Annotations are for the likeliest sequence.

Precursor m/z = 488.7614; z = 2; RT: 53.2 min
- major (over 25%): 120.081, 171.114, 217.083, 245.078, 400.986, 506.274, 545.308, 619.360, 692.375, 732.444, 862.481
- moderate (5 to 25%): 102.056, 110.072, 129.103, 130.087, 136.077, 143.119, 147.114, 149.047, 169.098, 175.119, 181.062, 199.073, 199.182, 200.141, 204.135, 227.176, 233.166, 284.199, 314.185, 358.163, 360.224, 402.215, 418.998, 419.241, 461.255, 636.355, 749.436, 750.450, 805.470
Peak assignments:
y1: 175.119
y3: 419.241
y4: 506.274
y5: 619.360
y6: 732.444
b2: 245.078
b3: 358.163
y3-NH3: 402.215
a2: 217.083
LL-CO internal: 199.182
LL internal: 227.176
immonium E: 102.056
immonium F: 120.081
Call: DELLSPFR
Estimated probability: 0.99
Calculated mass: 975.5025 Da
Error: +5.8 ppm
Explained intensity: 54%
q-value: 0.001
Precursor neutral mass: 975.508 Da

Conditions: The sample is from Saccharomyces cerevisiae. Peptides were generated by digestion with trypsin. Fragmentation method: HCD.